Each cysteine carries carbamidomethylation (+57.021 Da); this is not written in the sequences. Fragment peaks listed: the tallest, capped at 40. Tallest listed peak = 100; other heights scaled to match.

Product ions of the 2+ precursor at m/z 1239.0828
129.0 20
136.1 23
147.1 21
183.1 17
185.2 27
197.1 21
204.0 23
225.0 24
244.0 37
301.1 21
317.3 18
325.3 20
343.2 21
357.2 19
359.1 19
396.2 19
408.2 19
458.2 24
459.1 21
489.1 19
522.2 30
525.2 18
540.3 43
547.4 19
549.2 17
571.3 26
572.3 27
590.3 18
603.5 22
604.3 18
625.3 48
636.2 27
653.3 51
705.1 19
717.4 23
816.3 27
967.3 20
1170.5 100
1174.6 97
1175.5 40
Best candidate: WESHIYAGYTVPPYYDSMIGK - 90%
Modified residues: none; Chemical formula: C117H161N25O33S; Mass error: +4.1 ppm; Bonds covered: 7 of 20; Neutral mass: 2476.151 Da; Order taken from the database: W1-H4, A7-V11, P12-M18
Fragment matches:
129.0	y1-H2O
136.1	immonium Y
147.1	y1
204.0	y2
317.3	y3
522.2	b4-H2O
540.3	b4
625.3	a5
636.2	b5-NH3
653.3	b5
816.3	b6
1170.5	y10

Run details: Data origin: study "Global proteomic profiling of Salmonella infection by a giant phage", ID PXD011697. This sample is of Salmonella phage SPN3US origin. Conditions of this sample: material: cells; medium: M9CA medium with glucose. Digestion protease: trypsin. Source instrument: Orbitrap Fusion Lumos. Fragment tolerance: 0.5 m/z.